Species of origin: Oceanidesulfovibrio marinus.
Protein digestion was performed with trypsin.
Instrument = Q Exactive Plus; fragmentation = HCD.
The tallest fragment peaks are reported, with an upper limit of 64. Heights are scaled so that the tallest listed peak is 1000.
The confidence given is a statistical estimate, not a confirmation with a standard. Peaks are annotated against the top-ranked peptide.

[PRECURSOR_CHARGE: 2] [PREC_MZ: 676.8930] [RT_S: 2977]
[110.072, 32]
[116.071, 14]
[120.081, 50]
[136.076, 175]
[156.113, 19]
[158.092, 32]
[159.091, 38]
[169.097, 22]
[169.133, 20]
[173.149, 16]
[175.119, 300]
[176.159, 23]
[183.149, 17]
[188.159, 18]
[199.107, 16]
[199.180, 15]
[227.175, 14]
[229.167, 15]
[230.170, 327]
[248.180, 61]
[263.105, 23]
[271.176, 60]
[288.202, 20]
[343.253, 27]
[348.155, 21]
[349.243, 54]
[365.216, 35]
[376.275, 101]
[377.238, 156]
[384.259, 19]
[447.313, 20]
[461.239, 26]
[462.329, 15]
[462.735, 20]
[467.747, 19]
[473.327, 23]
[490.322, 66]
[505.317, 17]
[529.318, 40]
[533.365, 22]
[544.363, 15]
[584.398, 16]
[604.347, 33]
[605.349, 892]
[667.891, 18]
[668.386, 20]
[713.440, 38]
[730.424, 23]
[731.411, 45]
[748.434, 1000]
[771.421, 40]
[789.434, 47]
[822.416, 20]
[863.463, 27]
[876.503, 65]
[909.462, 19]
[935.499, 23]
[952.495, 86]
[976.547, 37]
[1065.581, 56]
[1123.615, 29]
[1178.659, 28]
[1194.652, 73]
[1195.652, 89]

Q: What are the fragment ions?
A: 175.119: y1, 288.202: y2, 748.434: y6, 863.463: y7, 976.547: y8, 377.238: b1, 490.322: b2, 605.349: b3, 789.434: b5, 952.495: b6, 1065.581: b7, 1178.659: b8, 158.092: y1-17, 271.176: y2-17, 384.259: y3-17, 730.424: y6-18, 731.411: y6-17, 771.421: b5-18, 349.243: a1, 462.329: a2, 667.891: p-18^2, 199.180: II-28 internal, 227.175: II internal, 348.155: PSY internal, 461.239: PSYI internal, 120.081: immonium F, 136.076: immonium Y, 230.170: tag ion, 668.386: p-18^2 M+1

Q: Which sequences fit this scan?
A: [TMT6plex]-FIDPSYIIR
Probability correct: 0.99
Competing matches: none

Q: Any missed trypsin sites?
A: None present.

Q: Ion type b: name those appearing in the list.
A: b1, b2, b3, b5, b6, b7 and b8.